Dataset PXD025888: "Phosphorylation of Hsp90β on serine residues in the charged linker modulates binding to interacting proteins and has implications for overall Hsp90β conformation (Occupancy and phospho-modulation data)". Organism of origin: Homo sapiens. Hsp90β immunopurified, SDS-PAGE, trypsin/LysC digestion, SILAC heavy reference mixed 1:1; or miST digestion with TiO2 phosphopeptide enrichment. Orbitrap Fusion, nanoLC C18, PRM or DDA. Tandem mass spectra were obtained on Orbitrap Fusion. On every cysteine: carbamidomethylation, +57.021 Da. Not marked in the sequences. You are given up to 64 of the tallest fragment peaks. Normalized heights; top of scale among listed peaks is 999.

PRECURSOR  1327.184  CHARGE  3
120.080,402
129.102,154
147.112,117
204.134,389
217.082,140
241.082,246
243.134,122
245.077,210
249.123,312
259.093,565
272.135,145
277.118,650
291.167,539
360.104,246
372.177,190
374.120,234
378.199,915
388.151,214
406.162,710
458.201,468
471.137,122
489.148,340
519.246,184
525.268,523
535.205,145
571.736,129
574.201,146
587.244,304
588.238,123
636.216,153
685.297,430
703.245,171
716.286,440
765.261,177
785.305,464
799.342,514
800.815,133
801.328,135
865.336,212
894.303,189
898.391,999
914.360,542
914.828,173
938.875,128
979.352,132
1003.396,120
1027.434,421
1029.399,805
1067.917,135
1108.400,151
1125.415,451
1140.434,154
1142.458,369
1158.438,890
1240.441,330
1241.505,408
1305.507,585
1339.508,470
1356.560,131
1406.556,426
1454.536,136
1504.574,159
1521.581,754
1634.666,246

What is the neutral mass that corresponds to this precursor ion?
From (m/z − 1.00728) × 3 we get 3978.530 Da.

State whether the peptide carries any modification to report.
Yes, it is modified: phosphorylation on S7.

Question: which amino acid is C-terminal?
Lysine (K).

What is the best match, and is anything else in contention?
1) RDADEES(+79.97)IEDVDDEEFEELIDTFEDDNCFSSGK [confident, 98%]

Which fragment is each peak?
mz,ion
120.080,imm(F)
129.102,y1-H2O
147.112,y1
204.134,y2
217.082,int. DT
241.082,int. EE-H2O
243.134,int. IE
245.077,int. DE
249.123,int. TF
259.093,int. EE
272.135,b2
277.118,int. EF
291.167,y3
360.104,int. DDE
372.177,int. EEL
374.120,int. DEE
378.199,y4
388.151,int. EEF-H2O
406.162,int. EEF
458.201,b4
489.148,int. DDEE
519.246,int. FEEL
525.268,y5
535.205,int. EEFE
571.736,b10-H3PO4^2
587.244,b5
588.238,b5 isotope
685.297,y6
716.286,b6
799.342,y7
800.815,b14-H3PO4^2
801.328,b14-H3PO4^2 isotope
865.336,b15-H3PO4^2
898.391,b8-H3PO4
914.360,y8
1027.434,b9-H3PO4
1029.399,y9
1067.917,b18-H3PO4^2
1125.415,b9
1140.434,y10-H2O
1142.458,b10-H3PO4
1158.438,y10
1240.441,b10
1305.507,y11
1339.508,b11
1356.560,b12-H3PO4
1406.556,y12
1454.536,b12
1521.581,y13
1634.666,y14

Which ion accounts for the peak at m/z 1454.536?
The identity of the m/z 1454.536 peak is b12: the first 12 residues (RDADEESIEDVD), charge 1+.

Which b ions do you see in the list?
b2, b4, b5, b6, b9, b10, b11 and b12.

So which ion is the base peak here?
At m/z 898.391 the ion is b8-H3PO4, which denotes the first 8 residues (RDADEESI), charge 1+ after loss of phosphoric acid.